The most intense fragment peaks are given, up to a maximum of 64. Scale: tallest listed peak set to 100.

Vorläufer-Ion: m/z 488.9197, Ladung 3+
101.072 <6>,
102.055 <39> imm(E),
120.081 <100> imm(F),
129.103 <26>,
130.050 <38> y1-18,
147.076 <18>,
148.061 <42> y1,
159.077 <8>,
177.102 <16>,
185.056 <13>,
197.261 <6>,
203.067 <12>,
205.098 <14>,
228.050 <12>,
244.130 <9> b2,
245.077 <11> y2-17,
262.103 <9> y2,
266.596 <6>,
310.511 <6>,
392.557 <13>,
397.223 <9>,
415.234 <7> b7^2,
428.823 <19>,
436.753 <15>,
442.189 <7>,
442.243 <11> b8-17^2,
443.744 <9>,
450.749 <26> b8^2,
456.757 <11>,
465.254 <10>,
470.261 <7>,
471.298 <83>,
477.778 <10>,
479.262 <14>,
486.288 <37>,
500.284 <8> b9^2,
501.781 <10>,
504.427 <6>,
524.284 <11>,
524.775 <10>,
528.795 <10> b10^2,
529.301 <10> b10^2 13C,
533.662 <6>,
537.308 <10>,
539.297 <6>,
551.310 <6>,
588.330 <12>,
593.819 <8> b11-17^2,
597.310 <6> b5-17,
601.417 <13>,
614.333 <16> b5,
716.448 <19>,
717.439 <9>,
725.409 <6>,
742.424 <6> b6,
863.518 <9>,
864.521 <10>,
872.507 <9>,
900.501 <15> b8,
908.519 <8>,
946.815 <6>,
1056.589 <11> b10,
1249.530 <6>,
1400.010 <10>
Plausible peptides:
* KDRVDKSAVGFNE | 0.99
PTMs: none | Calculated monoisotopic mass: 1463.7369 Da | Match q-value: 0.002

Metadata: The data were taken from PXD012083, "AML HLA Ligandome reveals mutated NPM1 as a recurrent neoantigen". The sample was taken from Homo sapiens. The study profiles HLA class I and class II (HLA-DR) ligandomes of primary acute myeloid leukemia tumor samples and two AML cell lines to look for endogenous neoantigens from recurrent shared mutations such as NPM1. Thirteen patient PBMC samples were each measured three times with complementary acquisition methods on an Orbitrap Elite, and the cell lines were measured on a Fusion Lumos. Sample conditions: material: peripheral blood mononuclear cells; clinical group: acute myeloid leukemia; extract: HLA-bound peptides (immunoprecipitation). Was there a digestion step? No, the peptides were measured without protease treatment. The fragments were produced by HCD.